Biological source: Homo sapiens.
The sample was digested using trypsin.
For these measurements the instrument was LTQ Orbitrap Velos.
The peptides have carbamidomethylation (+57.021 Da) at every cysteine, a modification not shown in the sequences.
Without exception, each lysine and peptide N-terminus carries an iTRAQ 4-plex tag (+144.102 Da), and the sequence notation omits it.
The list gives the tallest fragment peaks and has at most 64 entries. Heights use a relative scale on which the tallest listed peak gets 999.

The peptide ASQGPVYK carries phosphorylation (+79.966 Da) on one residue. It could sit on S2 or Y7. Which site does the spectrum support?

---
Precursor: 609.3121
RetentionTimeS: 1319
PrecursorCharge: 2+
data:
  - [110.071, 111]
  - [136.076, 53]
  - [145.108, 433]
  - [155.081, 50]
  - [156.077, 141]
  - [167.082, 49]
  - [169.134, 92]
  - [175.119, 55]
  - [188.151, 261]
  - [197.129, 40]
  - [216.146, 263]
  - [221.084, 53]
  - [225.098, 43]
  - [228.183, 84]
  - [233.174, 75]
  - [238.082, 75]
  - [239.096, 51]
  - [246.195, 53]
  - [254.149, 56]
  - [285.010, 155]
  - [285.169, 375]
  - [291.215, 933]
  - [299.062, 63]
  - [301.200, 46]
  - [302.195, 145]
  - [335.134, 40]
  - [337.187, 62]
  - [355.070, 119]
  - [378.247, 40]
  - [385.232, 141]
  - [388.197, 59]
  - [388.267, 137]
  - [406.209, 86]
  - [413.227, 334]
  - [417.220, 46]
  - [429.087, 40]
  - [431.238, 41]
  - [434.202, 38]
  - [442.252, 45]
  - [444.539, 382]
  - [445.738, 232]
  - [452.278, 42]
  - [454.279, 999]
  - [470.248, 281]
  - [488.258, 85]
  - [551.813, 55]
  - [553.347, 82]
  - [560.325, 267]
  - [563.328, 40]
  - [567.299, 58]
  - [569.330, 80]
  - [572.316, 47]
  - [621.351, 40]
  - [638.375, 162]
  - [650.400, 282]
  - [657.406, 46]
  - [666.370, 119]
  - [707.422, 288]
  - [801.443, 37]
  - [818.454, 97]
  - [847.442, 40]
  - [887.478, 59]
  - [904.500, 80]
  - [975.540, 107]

Ion evidence (y2 at 454.279, y4 at 650.400 and y5 at 707.422) fits S2, not Y7. So it is S2: AS(ph)QGPVYK.

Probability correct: 99%
Peak assignments:
Imm-Y 136.076
internal-GP 155.081
internal-PV-28 169.134
a1 188.151
internal-PV 197.129
b1 216.146
internal-GPV 254.149
b2-98 285.169
y1 291.215
b3-98 413.227
y2 454.279
b4-98 470.248
y3 553.347
parent-98^2+ 560.325
b5-98 567.299
y4 650.400
b6-98 666.370
y5 707.422
y6-17 818.454
y7-98 904.500